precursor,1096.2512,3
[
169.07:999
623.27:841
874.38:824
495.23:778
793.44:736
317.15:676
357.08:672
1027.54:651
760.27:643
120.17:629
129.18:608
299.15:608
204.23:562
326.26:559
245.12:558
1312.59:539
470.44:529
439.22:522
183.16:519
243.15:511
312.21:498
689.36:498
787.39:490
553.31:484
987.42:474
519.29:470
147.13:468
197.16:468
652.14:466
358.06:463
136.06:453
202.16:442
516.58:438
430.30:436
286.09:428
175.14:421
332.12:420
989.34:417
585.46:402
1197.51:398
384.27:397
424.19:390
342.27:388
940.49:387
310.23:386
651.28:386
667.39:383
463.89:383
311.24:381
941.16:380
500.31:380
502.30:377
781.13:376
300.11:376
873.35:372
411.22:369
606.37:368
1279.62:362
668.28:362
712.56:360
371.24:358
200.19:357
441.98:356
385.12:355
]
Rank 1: KFLYDTNVGAGLPVIENLQNLLNAGDELQK
Match confidence: strong
Mods: none
Chemical formula: C147H236N38O47
Calculated monoisotopic mass: 3285.7245 Da
Mass error: +2.2 ppm
Share of listed intensity explained: 15%
Cleavages seen: 7 of 29
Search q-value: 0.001
Marked peaks: 120.17 = immonium F, 136.06 = immonium Y, 147.13 = y1, 667.39 = b5, 689.36 = y6, 760.27 = y7, 874.38 = y8, 987.42 = y9, 1279.62 = b12

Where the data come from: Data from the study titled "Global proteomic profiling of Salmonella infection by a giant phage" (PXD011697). Origin (species): Salmonella phage SPN3US. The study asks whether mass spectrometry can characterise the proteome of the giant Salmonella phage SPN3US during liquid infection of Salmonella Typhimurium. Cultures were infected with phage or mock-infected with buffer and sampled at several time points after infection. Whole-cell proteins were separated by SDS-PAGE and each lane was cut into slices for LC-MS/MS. Sample details: material: cells; medium: M9CA medium with glucose. Enzyme used for proteolysis: trypsin. Instrument: Orbitrap Fusion Lumos. Low-resolution MS/MS; allow 0.5 m/z on fragment masses.